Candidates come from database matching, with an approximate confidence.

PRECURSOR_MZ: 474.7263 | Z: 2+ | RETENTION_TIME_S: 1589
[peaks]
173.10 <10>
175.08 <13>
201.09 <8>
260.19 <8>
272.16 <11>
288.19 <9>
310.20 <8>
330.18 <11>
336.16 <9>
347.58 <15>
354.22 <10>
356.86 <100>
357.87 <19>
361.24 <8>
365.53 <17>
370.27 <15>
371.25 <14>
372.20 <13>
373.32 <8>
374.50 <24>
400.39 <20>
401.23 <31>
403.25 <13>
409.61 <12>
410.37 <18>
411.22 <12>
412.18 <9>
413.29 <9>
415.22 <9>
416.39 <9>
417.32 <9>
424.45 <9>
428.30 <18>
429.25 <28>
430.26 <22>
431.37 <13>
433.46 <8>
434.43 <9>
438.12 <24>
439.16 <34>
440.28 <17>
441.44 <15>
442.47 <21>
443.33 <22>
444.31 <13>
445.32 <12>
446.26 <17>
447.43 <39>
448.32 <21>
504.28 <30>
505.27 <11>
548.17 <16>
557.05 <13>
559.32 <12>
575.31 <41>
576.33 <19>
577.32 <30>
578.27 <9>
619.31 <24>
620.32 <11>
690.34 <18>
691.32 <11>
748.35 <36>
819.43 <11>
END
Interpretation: SLEAM[+15.9949]PER, probability 90%
Modifications: oxidation on M5; Precursor error: -0.2 ppm; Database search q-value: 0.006; Order not fixed by the main ion series: S1-L2, A4-E7
Peaks accounted for: y1 +R at 175.08 | y5 at 619.31 | y6 +E at 748.35 | b2 +SL at 201.09 | b3 +E at 330.18 | a2 at 173.10 | y3 or b4 at 401.23 | y4 or b5 at 548.17 | y5 13C at 620.32

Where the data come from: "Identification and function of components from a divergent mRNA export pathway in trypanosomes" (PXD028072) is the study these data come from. The sample was prepared from Trypanosoma cruzi Dm28c. Sample details: strain: Dm28c; genotype: wild type. Enzymatic digestion was performed using trypsin. Instrument for these spectra: LTQ Orbitrap XL ETD. Low-resolution MS/MS; allow 0.5 m/z on fragment masses.